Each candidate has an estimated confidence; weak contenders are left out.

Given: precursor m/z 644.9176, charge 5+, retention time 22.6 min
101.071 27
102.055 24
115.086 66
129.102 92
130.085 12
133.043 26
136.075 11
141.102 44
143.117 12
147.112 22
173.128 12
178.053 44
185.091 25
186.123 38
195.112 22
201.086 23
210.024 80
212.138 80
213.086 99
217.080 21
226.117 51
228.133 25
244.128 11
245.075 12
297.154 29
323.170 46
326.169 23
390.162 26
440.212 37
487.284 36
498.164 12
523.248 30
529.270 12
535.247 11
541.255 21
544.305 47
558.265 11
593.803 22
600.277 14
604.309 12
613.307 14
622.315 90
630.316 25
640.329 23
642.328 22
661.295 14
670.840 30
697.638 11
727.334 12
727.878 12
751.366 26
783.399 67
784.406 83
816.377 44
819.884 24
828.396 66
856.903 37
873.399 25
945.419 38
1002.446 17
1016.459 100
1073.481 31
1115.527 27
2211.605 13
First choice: (+57.02)-KLTSGPSSGNKEPPQPDLNTVAEGETSHASK
Match confidence: unlikely
Other candidates: K(+57.02)LTSGPSSGNKEPPQPDLNTVAEGETSHASK [unlikely]
Observed mass: 3219.552 Da
Fragment annotation, taking the likeliest candidate: imm Q = 101.07, imm E = 102.06, y1-H2O = 129.10, y1-NH3 = 130.09, b2-H2O 2+ = 141.10, y1 = 147.11, b1 = 186.12, int. PPQ = 323.17, int. PDL = 326.17, int. PDLN = 440.21, b4 = 487.28, y5 = 529.27, int. PPQPD = 535.25, b5 = 544.31, y11 2+ = 558.27, y12-NH3 2+ = 600.28, b12-H2O 2+ = 613.31, b12 2+ = 622.32, y6 = 630.32, int. PDLNTV = 640.33, b13 2+ = 670.84, b15 2+ = 783.40, y8 = 816.38, y16-NH3 2+ = 819.88, y16 2+ = 828.40, y9 = 945.42, y10 = 1016.46, y11 = 1115.53

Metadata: The sample comes from Equus caballus. Experimental condition: material: pregnant mare serum gonadotropin product; product: company B. Enzyme: trypsin. Data acquired on Q Exactive.